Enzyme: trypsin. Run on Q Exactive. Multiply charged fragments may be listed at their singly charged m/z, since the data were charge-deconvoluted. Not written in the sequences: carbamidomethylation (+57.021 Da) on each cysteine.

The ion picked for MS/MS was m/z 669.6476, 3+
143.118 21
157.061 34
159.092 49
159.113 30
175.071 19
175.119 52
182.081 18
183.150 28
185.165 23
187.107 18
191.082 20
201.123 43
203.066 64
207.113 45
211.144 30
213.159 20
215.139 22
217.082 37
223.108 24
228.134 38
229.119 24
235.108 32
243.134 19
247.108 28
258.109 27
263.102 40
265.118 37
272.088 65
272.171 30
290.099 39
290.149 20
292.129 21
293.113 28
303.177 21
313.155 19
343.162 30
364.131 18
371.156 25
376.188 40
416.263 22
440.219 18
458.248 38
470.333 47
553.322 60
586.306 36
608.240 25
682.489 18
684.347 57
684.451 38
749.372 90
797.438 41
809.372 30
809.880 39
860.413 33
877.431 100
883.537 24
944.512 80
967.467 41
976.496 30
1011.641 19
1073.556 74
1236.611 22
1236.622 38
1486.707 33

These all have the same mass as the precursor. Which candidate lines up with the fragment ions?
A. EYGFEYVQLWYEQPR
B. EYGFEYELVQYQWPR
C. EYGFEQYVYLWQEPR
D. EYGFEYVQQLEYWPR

Answer: B, EYGFEYELVQYQWPR. Per candidate, the matched b and y ions number 3 for A, 8 for B, 3 for C and 4 for D.

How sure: 99%
Ions assigned: y(1) +R (175.119), y(2) +P (272.171), y(3) +W (458.248), y(4) +Q (586.306), y(5) +Y (749.372), y(6) +Q (877.431), y(7) +V (976.496), b(2) +EY (293.113), y(6)-17 (860.413), b(5)-18 (608.240), a(2) (265.118), imm W (159.092)